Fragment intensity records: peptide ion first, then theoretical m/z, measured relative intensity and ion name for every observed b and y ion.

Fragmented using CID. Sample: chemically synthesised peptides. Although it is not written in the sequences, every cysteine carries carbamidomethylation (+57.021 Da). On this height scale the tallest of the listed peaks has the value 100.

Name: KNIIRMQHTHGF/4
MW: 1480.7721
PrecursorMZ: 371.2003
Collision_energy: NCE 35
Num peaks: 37
122.08 1 b2^2
166.09 56 y1
180.59 1 y3^2
200.10 23 y5^3
209.14 2 b5^3
223.11 53 y2
231.11 2 y4^2
235.16 1 b4^2
242.78 4 y6^3
243.15 4 b2
252.82 3 b6^3
286.46 6 y7^3
299.64 11 y5^2
313.21 4 b5^2
338.50 6 y8^3
341.20 27 b8^3
360.17 100 y3
376.19 3 y9^3
378.73 7 b6^2
413.89 48 y10^3
420.56 32 b10^3
429.19 15 y7^2
439.57 66 b11^3
451.90 70 y11^3
461.21 49 y4
469.31 4 b4
507.24 21 y8^2
511.29 22 b8^2
561.81 3 b9^2
563.78 91 y9^2
598.27 4 y5
620.32 4 y10^2
625.41 5 b5
630.34 1 b10^2
756.45 1 b6
857.37 1 y7
1021.57 1 b8

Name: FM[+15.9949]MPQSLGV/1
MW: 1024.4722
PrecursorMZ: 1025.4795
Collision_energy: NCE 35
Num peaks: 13
288.19 1 y3
295.11 1 b2
375.22 1 y4
426.15 4 b3
503.28 1 y5
523.20 1 b4
600.34 31 y6
651.26 6 b5
731.38 18 y7
738.29 7 b6
851.38 100 b7
878.41 4 y8
908.40 15 b8

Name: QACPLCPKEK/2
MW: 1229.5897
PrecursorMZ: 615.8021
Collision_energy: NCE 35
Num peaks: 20
200.10 4 b2
276.16 12 y2
360.13 19 b3
404.25 5 y3
436.24 22 y7^2
457.19 7 b4
478.23 11 b8^2
501.30 74 y4
516.25 66 y8^2
551.77 44 y9^2
570.27 52 b5
661.33 35 y5
730.30 19 b6
774.42 11 y6
827.35 15 b7
871.47 100 y7
955.45 21 b8
1031.50 32 y8
1084.49 37 b9
1102.54 16 y9